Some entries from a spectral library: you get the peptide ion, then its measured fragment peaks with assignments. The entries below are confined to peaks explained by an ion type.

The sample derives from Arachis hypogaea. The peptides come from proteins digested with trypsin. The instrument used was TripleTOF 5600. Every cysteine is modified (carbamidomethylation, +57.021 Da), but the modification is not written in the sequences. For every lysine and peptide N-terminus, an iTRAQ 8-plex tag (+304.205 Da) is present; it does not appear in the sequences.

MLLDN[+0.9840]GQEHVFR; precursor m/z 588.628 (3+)
110.071 37 immonium H
175.117 25 y1
305.161 7 y2-17
305.209 32 cleaved tag
322.186 29 y2
408.257 17 a1
421.253 30 y3
436.250 100 b1
521.345 14 a2
549.331 64 b2
558.315 9 y4
687.343 21 y5
777.440 8 b4
872.433 15 y7
987.445 11 y8
1102.501 13 y9
1215.568 8 y10
Match confidence: confident